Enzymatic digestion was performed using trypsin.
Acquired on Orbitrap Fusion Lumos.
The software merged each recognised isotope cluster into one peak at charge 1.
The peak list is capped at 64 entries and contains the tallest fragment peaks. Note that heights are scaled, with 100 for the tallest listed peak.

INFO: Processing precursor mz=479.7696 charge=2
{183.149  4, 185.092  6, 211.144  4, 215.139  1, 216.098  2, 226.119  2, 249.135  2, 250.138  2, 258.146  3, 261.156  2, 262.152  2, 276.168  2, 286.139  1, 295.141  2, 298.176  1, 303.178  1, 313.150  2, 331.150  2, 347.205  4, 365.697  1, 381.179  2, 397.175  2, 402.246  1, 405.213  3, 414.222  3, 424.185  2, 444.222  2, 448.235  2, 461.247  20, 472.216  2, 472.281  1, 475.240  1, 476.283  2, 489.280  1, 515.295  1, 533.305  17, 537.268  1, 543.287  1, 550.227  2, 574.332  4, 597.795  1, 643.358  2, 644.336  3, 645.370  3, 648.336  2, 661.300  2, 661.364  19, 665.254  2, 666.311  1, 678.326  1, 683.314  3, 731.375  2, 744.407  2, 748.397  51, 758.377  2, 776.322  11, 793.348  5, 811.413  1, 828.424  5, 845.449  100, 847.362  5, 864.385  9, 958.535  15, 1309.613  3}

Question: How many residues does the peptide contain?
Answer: It has 9 residues.

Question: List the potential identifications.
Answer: IPSQGTISR (prob. 0.99)

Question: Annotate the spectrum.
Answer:
183.149 → a2
185.092 → PS internal
211.144 → b2
215.139 → TI internal
216.098 → SQ internal
262.152 → y2
295.141 → PSQ-H2O internal
298.176 → b3
313.150 → PSQ internal
365.697 → y7-H2O++
414.222 → y8-H2O++
476.283 → y4
515.295 → y5-H2O
533.305 → y5
643.358 → y6-H2O
644.336 → y6-NH3
661.364 → y6
731.375 → y7-NH3
748.397 → y7
828.424 → y8-NH3
845.449 → y8
958.535 → p

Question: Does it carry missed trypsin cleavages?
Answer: None.

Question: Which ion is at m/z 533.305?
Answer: The annotation at m/z 533.305 is y5, which stands for the last 5 residues (GTISR), charge 1+.

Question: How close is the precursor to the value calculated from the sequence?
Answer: Expected m/z 479.7694; deviation +0.3 ppm.

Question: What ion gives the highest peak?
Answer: The ion y8 gives the peak at m/z 845.449; it corresponds to the last 8 residues (PSQGTISR), charge 1+.